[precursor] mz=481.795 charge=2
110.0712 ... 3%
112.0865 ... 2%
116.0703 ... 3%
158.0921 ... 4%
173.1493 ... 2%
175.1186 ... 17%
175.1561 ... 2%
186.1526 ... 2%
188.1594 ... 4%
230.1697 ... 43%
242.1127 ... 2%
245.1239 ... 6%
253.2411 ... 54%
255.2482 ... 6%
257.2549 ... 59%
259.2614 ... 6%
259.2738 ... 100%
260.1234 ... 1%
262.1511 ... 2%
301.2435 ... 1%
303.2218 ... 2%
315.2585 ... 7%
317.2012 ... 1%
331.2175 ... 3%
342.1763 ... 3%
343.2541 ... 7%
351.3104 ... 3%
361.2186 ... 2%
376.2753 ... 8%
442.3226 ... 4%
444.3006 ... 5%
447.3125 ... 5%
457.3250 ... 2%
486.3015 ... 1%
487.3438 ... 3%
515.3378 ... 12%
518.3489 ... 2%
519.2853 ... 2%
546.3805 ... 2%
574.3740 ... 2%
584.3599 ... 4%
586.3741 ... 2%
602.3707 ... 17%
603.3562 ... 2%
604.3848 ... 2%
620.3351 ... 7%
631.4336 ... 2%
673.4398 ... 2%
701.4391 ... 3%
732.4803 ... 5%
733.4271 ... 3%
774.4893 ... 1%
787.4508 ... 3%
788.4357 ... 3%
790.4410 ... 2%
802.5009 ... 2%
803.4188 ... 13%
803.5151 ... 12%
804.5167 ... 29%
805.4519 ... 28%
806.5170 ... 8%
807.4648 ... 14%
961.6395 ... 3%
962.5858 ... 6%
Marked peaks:
175.1186  y1+
262.1511  y2+
361.2186  y3+
519.2853  y5+
620.3351  y6+
343.2541  b1+
444.3006  b2+
515.3378  b3+
602.3707  b4+
701.4391  b5+
158.0921  y1-NH3+
245.1239  y2-NH3+
584.3599  b4-H2O+
315.2585  a1+
487.3438  a3+
574.3740  a4+
673.4398  a5+
962.5858  precursor+
112.0865  R-NH3 immonium
230.1697  intact tag
Call: [TMT6plex]-LTASVSR
Confidence: 99%
PTMs: a TMT 6/10/11-plex tag on the N-terminus
Calculated mass: 961.5759 Da
Cleavages seen: 6 of 6
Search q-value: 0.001
Source protein: Uncharacterized protein (MGAL_10B074033, A0A8B6GQ25)
Measured neutral mass: 961.575 Da

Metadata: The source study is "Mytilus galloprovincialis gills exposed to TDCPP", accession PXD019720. The sample was sourced from Mytilus galloprovincialis. The sample: run type: fraction series; material: gills; mixed conditions: control, solvent control (acetone) and TDCPP 10 µg/L at 7 and 28 days; extract: high pH reversed-phase peptide fraction; fraction: fraction 6. Digest: trypsin. Data were collected on LTQ Orbitrap Elite.